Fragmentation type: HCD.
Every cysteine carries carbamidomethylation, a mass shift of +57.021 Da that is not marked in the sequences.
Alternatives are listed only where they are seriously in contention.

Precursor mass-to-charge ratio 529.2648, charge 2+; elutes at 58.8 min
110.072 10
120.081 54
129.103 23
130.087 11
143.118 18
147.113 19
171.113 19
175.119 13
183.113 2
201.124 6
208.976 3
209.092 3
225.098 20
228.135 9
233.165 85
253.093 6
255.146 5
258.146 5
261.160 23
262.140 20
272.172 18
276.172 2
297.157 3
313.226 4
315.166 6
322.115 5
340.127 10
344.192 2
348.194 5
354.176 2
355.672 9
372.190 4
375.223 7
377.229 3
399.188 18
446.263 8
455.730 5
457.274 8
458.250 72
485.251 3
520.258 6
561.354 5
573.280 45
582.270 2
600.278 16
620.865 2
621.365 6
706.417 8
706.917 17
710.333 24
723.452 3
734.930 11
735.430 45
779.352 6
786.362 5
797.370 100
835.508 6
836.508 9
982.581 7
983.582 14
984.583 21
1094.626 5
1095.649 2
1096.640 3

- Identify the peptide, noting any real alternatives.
  FLSHDWPR - near certain

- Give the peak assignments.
  y1	175.119
y2	272.172
y3	458.250
y4	573.280
y5	710.333
y5 2+	355.672
y6	797.370
y6 2+	399.188
y7 2+	455.730
b2	261.160
b3	348.194
b4	485.251
b5	600.278
b6	786.362
y2-NH3	255.146
y6-H2O	779.352
b5-H2O	582.270
a2	233.165
precursor-H2O 2+	520.258
int. LS-H2O	183.113
int. LS	201.124
int. SH	225.098
int. HD	253.093
int. SHD-H2O	322.115
int. SHD	340.127
immonium H	110.072
immonium F	120.081

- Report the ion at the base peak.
  The peak at m/z 797.370 comes from y6, that is, the last 6 residues (SHDWPR), charge 1+.

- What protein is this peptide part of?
  Lariat debranching enzyme (DBR1, Q9UK59), residues 171 to 178.